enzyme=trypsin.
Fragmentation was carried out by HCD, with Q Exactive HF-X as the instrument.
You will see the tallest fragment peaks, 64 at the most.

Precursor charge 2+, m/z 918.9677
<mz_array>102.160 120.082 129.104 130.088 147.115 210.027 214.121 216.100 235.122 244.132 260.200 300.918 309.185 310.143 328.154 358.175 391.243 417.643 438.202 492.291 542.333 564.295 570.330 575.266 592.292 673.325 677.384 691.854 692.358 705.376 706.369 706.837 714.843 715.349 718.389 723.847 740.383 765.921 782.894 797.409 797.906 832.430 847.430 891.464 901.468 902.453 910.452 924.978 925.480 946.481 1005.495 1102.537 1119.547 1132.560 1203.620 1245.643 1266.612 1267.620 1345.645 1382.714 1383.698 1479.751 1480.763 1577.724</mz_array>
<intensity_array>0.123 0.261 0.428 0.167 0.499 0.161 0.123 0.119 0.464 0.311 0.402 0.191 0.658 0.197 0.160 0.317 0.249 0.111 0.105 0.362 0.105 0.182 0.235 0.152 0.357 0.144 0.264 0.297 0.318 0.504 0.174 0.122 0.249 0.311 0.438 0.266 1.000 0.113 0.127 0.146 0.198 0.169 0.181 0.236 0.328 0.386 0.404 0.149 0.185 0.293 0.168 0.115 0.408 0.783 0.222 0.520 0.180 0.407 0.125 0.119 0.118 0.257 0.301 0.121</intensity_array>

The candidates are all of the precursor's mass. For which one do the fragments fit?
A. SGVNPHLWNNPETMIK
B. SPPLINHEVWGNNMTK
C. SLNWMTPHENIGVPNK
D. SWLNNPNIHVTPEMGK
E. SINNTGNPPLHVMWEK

Choose A, SGVNPHLWNNPETMIK. b and y ions matched in the spectrum: 25 for A, 1 for B, 1 for C, 1 for D and 1 for E.

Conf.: 99%
Ions assigned: {"147.115": "y1", "260.200": "y2", "391.243": "y3", "492.291": "y4", "718.389": "y6", "832.430": "y7", "946.481": "y8", "1132.560": "y9", "1245.643": "y10", "1382.714": "y11", "691.854": "y11^2", "1479.751": "y12", "740.383": "y12^2", "797.409": "y13^2", "244.132": "b3", "358.175": "b4", "592.292": "b6", "705.376": "b7", "891.464": "b8", "1005.495": "b9", "1119.547": "b10", "1345.645": "b12", "673.325": "b12^2", "723.847": "b13^2", "1577.724": "b14", "129.104": "y1-H2O", "130.088": "y1-NH3", "438.202": "b5-NH3", "575.266": "b6-NH3", "714.843": "b13-H2O^2", "564.295": "a6", "677.384": "a7", "910.452": "p-NH3^2", "214.121": "internal VN", "235.122": "internal PH", "310.143": "internal PET-H2O", "328.154": "internal PET", "692.358": "y11^2 iso1", "715.349": "b13-H2O^2 iso1", "797.906": "y13^2 iso1", "1480.763": "y12 iso1"}